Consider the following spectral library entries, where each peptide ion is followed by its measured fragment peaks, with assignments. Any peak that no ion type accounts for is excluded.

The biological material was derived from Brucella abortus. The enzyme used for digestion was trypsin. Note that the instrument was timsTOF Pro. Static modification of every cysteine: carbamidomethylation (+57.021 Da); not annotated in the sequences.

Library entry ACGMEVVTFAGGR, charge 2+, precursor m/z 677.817
232.071	177	b2
320.163	103	int. TFA
420.138	259	b4
459.228	109	int. MEVV
468.245	108	y9^2+
478.142	239	int. CGME
507.272	255	y5
549.182	315	b5
608.317	887	y6
642.296	188	y12^2+
648.249	692	b6
707.378	996	y7
747.320	253	b7
806.451	934	y8
917.487	201	y9-H2O
935.493	999	y9
1123.557	408	y11
1354.617	395	precursor
Certainty: near certain

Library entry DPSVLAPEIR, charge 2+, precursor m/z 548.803
213.087	156	b2
282.109	380	b3-H2O
288.203	158	y2
300.117	293	b3
381.173	265	b4-H2O
399.188	90	b4
484.279	41	a5
497.269	80	y4-NH3
512.269	217	b5
514.300	616	y4
567.320	109	y5-H2O
585.335	517	y5
698.425	999	y6
797.495	189	y7
884.521	373	y8
Certainty: near certain

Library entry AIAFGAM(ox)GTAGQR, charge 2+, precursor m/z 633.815
256.163	103	b3
360.205	178	y3
375.239	255	a4
403.237	63	b4
404.191	90	y8^2+
423.695	97	y9-H2O^2+
431.243	163	y4
432.708	229	y9^2+
509.755	79	y11-CH4SO^2+
532.284	81	y5
541.763	287	y11^2+
589.302	421	y6
624.811	55	precursor-H2O^2+
736.340	132	y7
800.407	173	y9-CH4SO
807.374	400	y8
836.404	69	b9
864.395	592	y9
1011.473	875	y10
1082.506	999	y11
1092.531	71	b12
Certainty: near certain

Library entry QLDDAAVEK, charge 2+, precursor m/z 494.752
225.125	64	b2-NH3
258.145	283	y2-H2O
259.126	32	y2-NH3
276.156	183	y2
302.098	153	int. DDA
339.167	28	b3-H2O
340.148	87	b3-NH3
357.179	48	b3
373.136	354	int. DDAA
375.224	349	y3
415.182	65	int. LDDA
446.261	308	y4
454.191	179	b4-H2O
455.177	515	b4-NH3
472.202	121	b4
517.299	543	y5
525.231	219	b5-H2O
526.218	150	b5-NH3
596.267	618	b6-H2O
597.249	114	b6-NH3
632.325	666	y6
695.336	224	b7-H2O
729.342	155	y7-H2O
747.352	999	y7
824.382	150	b8-H2O
860.437	183	y8
Certainty: near certain

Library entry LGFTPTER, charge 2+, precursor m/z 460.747
251.636	30	y4^2+
306.143	53	int. GFT
388.180	10	y3-NH3
395.199	25	y7-H2O^2+
401.214	13	b4-H2O
405.208	94	y3
419.228	17	b4
485.237	137	y4-NH3
502.263	982	y4
585.301	34	y5-H2O
586.288	22	y5-NH3
603.310	511	y5
732.371	74	y6-H2O
750.376	371	y6
789.388	191	y7-H2O
807.400	999	y7
Certainty: near certain